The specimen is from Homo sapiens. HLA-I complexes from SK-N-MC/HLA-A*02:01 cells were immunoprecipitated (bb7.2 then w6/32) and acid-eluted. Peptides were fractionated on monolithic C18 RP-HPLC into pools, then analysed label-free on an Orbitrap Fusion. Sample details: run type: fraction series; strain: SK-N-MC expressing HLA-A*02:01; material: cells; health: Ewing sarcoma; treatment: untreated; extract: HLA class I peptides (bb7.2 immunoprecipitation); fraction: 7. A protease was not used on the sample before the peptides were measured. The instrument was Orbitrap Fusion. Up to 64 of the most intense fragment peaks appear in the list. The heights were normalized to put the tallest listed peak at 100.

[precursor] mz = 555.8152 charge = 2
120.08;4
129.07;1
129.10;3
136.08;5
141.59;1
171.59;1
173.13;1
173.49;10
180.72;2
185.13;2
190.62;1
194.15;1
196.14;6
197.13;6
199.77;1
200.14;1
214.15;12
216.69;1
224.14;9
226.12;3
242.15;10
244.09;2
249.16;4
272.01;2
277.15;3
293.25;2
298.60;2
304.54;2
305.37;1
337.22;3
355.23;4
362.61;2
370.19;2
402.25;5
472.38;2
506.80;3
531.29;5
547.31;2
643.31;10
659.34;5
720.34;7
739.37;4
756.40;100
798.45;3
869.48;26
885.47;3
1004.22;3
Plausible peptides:
  QLLPQENRL: 0.99
Chemical formula: C48H83N15O15 | Monoisotopic mass: 1109.6193 Da | Mass error: -3.1 ppm | Backbone bonds with an ion: 5 of 8 | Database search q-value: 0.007 | From protein: High affinity 3',5'-cyclic-AMP phosphodiesterase 7A (PDE7A, Q13946) | Species: Homo sapiens | Residues the ladder does not order: Q1-L2, N7-L9
Fragment ions: 756.40 is y6 | 869.48 is y7 | 214.15 is a2 | 242.15 is b2 | 224.14 is b2-H2O | 531.29 is y4 | 659.34 is y5 | 402.25 is y3 | 739.37 is y6-NH3 | 355.23 is b3 | 337.22 is b3-H2O | 226.12 is int. PQ | 244.09 is int. EN | 370.19 is y6-NH3++